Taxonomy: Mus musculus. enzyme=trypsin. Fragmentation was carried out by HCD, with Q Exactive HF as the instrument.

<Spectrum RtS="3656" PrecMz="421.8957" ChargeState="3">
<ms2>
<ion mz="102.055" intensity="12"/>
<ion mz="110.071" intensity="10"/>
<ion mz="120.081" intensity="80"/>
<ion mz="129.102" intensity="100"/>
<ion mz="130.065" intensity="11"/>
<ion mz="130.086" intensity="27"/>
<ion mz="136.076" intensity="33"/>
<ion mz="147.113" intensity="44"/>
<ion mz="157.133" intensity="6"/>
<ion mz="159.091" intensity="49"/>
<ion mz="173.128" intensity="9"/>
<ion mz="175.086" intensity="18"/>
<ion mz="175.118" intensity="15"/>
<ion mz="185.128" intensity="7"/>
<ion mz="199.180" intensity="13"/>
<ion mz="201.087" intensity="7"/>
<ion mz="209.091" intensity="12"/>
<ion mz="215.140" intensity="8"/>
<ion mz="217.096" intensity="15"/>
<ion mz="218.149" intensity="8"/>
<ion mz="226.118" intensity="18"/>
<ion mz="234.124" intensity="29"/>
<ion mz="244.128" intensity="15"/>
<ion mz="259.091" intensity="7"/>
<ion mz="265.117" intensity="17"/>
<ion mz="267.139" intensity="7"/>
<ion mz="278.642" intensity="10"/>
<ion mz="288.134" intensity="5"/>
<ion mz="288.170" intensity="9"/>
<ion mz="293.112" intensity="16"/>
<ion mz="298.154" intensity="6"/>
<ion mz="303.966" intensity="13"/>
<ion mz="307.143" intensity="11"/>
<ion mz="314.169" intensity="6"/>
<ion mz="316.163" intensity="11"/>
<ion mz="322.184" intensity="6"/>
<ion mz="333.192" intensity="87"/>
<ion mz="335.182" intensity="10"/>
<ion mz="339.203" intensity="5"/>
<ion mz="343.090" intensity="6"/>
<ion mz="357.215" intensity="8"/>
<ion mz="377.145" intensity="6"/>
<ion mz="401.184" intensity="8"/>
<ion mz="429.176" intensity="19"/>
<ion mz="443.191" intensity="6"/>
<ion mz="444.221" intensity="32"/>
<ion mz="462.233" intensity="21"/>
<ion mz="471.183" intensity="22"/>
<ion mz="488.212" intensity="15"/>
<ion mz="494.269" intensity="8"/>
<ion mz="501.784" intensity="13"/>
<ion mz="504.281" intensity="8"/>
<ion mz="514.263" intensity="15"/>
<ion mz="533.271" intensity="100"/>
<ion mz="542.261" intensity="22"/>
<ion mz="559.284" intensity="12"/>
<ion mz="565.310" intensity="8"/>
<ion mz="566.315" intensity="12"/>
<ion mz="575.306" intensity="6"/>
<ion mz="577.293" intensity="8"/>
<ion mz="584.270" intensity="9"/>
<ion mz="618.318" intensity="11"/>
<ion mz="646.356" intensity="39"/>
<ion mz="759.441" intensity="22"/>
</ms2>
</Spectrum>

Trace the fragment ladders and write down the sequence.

The neutral mass is 1262.665 Da for the 3+ precursor at m/z 421.8957.

Here is the y series, read from the C-terminus and starting from water plus a proton (19.018):
y1 147.113: +128.095 = K
y2 333.192: +186.079 = W
y3 462.233: +129.041 = E
y4 533.271: +71.038 = A
y5 646.356: +113.085 = L/I
y6 759.441: +113.085 = L/I
Whole peptide (MH+) minus the last y ion: 504.23 = residues left unassigned

The b series goes from the N-terminus, and its starting value is a proton (1.007):
b? 377.145: +376.138 = residues left unassigned
b? 618.318: +241.173 = a mass that would fit K + L/I

Joining the ladders at b 377.145 and y 759.441: 128.09 = K

These singly charged ions give only part of the sequence: [376.138 Da]KLLAEWK. Mass does not tell L from I, so L stands for either.

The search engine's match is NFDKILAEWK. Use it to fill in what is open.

Gap 376.138 -> NFD (376.138)
Calculated mass 1262.666 Da; observed 1262.665 Da.

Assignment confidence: 99%
Assigned peaks:
- y1, 147.113
- y2, 333.192
- y3, 462.233
- y4, 533.271
- y4 2+, 267.139
- y5, 646.356
- y6, 759.441
- y8 2+, 501.784
- b3, 377.145
- b5, 618.318
- b9 2+, 559.284
- y1-H2O, 129.102
- y1-NH3, 130.086
- y2-NH3, 316.163
- y3-H2O, 444.221
- y9-H2O 2+, 566.315
- b4-NH3, 488.212
- a2, 234.124
- LA-CO internal, 157.133
- LA internal, 185.128
- AE internal, 201.087
- DK internal, 244.128
- LAE internal, 314.169
- DKI internal, 357.215
- FDKI internal, 504.281
- imm E, 102.055
- imm F, 120.081
- imm W, 159.091